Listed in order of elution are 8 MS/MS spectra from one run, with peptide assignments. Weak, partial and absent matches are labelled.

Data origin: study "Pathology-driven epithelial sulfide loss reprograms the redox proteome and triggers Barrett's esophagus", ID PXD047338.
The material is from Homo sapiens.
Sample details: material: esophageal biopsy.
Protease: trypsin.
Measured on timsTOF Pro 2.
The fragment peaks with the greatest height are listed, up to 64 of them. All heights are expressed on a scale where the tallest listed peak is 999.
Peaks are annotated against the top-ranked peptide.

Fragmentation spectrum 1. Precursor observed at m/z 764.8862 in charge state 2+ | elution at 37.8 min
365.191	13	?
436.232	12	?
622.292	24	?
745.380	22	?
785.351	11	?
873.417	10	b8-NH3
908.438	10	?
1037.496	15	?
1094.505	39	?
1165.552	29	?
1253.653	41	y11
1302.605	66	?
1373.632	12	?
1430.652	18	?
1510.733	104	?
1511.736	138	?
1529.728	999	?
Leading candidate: QFSANDKVYTVEK
Confidence in the match: 60%
Lower-ranked matches: something else, probability 40%
Neutral mass: 1527.758 Da

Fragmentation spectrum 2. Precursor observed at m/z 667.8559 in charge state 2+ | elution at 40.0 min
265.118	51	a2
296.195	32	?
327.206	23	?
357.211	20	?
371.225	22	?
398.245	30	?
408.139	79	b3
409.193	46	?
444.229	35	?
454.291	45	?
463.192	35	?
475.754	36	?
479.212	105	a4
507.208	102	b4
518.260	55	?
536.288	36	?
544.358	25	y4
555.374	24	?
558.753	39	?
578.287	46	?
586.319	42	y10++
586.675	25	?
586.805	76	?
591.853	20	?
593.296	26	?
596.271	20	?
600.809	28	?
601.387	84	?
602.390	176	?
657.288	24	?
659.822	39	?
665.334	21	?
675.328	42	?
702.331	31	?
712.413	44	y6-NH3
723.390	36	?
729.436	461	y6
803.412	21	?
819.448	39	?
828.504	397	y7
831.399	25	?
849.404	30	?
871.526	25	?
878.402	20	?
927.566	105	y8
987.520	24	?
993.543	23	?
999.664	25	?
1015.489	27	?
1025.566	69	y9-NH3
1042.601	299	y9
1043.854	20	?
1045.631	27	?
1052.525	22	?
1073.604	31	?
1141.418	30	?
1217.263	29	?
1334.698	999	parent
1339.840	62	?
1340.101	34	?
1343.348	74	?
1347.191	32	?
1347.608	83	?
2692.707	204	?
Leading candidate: YEDVVQGLQKR
Confidence in the match: 99%
Species: Homo sapiens | Neutral mass: 1333.697 Da | Stretches of unproven order: Q6-G7, L8-R11

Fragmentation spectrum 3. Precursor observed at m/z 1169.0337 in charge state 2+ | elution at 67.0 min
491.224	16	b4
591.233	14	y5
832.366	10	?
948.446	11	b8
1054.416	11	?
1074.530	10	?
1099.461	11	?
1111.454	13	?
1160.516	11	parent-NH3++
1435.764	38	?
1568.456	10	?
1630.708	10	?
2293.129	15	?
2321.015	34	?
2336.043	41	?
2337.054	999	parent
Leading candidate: [Gln->pyro-Glu]-QHELLSQEQSVNQLEDDGER
Confidence in the match: 60%
Lower-ranked matches: something else, probability 40%
Neutral mass: 2336.053 Da

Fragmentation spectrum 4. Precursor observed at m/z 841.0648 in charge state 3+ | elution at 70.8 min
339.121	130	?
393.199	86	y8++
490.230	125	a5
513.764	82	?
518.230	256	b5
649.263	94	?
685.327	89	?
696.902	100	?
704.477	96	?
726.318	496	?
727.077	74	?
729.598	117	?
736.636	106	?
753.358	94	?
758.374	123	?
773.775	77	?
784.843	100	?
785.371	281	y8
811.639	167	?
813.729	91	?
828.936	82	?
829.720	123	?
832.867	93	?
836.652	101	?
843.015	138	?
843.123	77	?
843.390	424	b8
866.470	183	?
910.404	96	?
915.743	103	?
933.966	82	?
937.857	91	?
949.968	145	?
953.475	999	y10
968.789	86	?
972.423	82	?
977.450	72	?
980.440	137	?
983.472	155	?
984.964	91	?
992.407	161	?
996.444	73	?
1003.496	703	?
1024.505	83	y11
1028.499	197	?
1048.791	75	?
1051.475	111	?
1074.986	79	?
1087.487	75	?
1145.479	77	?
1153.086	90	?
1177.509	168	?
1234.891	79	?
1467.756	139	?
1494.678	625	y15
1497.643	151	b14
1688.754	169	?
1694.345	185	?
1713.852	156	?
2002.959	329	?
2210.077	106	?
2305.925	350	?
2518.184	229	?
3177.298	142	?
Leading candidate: AAEM[Oxidation]VPDLPSPPM[Oxidation]EAPAPASNPSGR
Confidence in the match: 90%
Species: Homo sapiens | Neutral mass: 2520.173 Da | Stretches of unproven order: A1-V5, P6-L8, P9-S10, P11-E14, P16-A17, P18-R25

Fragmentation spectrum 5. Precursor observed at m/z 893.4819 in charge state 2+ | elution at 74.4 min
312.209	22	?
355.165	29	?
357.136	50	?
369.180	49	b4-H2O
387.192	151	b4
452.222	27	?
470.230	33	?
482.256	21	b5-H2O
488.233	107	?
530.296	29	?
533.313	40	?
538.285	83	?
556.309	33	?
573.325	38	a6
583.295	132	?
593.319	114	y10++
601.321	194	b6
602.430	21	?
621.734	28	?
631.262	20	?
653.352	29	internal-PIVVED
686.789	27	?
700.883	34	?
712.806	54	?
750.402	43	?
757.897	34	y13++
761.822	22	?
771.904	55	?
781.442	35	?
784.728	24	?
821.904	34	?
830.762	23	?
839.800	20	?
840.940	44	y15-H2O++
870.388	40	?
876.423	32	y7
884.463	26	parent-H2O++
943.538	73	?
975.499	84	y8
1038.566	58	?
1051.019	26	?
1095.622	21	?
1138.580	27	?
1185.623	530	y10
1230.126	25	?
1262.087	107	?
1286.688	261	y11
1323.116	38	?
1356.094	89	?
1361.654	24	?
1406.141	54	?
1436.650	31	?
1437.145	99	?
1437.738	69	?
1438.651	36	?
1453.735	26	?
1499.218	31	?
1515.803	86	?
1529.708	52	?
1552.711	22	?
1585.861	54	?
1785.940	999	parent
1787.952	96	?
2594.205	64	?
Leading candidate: SAIDLTPIVVEDKEEK
Confidence in the match: 90%
Species: Homo sapiens | Neutral mass: 1784.949 Da | Stretches of unproven order: S1-I3, P7-I8, V10-K16

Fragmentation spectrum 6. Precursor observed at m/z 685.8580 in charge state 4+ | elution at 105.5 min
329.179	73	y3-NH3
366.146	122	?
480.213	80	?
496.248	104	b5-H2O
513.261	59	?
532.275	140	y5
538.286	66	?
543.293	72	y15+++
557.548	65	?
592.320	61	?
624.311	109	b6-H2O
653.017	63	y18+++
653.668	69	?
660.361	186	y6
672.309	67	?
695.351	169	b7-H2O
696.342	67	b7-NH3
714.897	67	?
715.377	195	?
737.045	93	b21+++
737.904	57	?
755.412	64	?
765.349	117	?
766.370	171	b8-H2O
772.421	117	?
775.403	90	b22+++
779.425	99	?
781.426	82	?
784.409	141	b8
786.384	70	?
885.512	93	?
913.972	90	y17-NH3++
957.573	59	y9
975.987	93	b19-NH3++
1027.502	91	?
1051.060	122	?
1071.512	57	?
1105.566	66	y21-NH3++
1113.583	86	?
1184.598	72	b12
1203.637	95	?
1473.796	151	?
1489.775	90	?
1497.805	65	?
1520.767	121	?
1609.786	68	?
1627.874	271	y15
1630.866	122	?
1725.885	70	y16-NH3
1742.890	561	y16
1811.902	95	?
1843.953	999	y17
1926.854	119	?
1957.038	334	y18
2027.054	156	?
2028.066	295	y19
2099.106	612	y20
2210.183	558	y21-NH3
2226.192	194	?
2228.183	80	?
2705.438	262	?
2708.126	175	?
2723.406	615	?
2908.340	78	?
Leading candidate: QNASLQAAITDAEQRGELALKDAQAK
Confidence in the match: 90%
Species: Homo sapiens | Neutral mass: 2739.403 Da | Stretches of unproven order: Q1-Q6, E13-E17, L18-L20, A23-K26

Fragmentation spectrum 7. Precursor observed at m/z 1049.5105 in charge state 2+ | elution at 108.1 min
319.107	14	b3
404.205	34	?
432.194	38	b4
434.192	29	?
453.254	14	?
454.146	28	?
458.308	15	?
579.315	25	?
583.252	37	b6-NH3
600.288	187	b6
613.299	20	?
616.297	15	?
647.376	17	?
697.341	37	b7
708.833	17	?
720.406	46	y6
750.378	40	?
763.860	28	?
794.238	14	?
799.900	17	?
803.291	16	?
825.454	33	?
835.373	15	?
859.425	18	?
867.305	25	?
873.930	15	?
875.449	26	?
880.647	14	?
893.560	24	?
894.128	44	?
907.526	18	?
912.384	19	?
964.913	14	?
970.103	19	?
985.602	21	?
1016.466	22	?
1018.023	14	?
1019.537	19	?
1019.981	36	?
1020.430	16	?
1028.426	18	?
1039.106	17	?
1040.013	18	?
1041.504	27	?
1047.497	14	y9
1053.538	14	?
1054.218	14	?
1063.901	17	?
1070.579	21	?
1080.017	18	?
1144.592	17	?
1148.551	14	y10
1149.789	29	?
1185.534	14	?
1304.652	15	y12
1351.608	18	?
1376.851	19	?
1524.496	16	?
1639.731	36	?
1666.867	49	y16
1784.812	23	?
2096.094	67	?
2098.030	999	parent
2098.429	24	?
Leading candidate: GM[Oxidation]NLPAPPGVTPDDLDAFVR
Confidence in the match: 90%
Species: Homo sapiens | Neutral mass: 2097.006 Da | Stretches of unproven order: G1-N3, P5-A6, G9-V10, P12-D14, L15-R20

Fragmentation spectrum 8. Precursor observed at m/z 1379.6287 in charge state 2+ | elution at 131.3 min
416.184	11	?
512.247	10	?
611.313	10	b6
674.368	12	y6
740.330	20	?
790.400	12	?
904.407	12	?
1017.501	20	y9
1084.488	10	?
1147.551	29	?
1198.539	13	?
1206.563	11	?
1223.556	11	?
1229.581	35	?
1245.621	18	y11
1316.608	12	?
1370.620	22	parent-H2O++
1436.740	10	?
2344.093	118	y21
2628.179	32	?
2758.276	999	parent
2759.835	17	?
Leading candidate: DGELPVEDDIDLSDVELDDLGKDEL
Confidence in the match: 60%
Lower-ranked matches: something else, probability 40%
Neutral mass: 2757.243 Da